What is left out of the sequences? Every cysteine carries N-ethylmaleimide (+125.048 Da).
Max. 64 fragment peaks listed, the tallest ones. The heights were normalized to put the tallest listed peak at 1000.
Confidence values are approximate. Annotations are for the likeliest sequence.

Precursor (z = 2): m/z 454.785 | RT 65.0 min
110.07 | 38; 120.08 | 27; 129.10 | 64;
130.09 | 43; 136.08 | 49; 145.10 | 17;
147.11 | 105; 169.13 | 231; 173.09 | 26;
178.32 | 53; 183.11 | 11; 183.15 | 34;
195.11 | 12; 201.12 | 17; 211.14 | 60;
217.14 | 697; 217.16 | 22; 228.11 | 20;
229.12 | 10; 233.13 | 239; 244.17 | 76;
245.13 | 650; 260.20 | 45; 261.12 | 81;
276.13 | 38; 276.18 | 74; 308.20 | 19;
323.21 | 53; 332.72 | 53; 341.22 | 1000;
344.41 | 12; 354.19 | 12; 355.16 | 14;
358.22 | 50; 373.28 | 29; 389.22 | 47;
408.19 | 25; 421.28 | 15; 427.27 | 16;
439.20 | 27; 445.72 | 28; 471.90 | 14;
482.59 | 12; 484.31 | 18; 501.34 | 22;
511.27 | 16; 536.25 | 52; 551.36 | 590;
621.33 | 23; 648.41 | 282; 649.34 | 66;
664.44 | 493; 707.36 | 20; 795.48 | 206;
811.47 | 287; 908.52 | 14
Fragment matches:
129.10 → y1-H2O
130.09 → y1-NH3
147.11 → y1
183.15 → internal-IP-CO
195.11 → internal-PP
211.14 → internal-IP
217.14 → a2
244.17 → y2
245.13 → b2
276.18 → y5 2+
308.20 → internal-PLP
323.21 → y3-H2O
332.72 → y6 2+
341.22 → y3
358.22 → b3
421.28 → internal-IPLP
551.36 → y5
664.44 → y6
795.48 → y7
First choice: IMIPLPPK
Estimated confidence: 99%
Formula: C44H77N9O9S | Theoretical neutral mass: 907.5565 Da | Explained intensity: 69% | Bonds covered: 6 of 7 | Measured neutral mass: 907.555 Da | Residues the ladder does not order: P4-L5

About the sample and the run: Organisms in this study: Yarrowia lipolytica and Rhodotorula toruloides. Sample details: strain: IFO0880; material: cells; method: label-free data-dependent acquisition, Orbitrap Fusion Lumos. Proteolysis: trypsin. The technique used to fragment the peptides was HCD.